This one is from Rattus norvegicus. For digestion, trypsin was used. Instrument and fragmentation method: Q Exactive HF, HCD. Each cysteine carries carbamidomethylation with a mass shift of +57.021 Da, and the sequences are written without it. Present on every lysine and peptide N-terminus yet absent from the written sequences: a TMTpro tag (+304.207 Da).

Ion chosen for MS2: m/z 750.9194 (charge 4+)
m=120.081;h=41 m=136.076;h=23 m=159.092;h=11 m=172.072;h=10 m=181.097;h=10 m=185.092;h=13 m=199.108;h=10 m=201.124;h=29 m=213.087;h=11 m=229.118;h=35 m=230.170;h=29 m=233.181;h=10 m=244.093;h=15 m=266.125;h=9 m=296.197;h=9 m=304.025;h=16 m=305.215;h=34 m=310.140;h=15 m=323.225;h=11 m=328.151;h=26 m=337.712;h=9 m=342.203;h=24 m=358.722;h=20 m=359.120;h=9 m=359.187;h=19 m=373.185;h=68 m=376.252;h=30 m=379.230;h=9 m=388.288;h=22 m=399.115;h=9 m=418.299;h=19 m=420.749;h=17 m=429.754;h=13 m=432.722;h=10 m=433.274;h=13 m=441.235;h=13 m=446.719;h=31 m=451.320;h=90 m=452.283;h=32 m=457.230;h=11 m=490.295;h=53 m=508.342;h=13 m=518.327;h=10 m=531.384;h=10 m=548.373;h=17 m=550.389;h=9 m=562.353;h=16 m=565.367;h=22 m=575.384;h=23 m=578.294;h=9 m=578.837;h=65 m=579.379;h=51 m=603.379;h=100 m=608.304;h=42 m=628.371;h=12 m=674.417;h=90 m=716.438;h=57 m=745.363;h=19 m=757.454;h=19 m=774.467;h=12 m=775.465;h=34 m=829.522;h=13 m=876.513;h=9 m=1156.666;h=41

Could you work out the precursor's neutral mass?
Neutral mass = 4 × (m/z − 1.00728) = 2999.648 Da.

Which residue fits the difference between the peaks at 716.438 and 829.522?
The gap comes to 113.084. The residue that fits is leucine or isoleucine (L/I), residue mass 113.084.

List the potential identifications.
  AGGLATTGNEDILDIVPTEIHQK, high

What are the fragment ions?
GN internal = 172.07, PT-H2O internal = 181.10, PT internal = 199.11, DI-CO internal = 201.12, DI internal = 229.12, NE internal = 244.09, HQ internal = 266.13, cleaved tag = 305.22, PTE-H2O internal = 310.14, PTE internal = 328.15, DIL internal = 342.20, y3²⁺ = 358.72, NED internal = 359.12, b1 = 376.25, b2 = 433.27, PTEI internal = 441.24, y1 = 451.32, DILD internal = 457.23, b3 = 490.30, y2-NH3 = 562.35, a4 = 575.38, PTEIH internal = 578.29, y7²⁺ = 578.84, y2 = 579.38, b4 = 603.38, y8²⁺ = 628.37, b5 = 674.42, y3 = 716.44, b6-H2O = 757.45, b6 = 775.47, y4 = 829.52, b7 = 876.51, y7 = 1156.67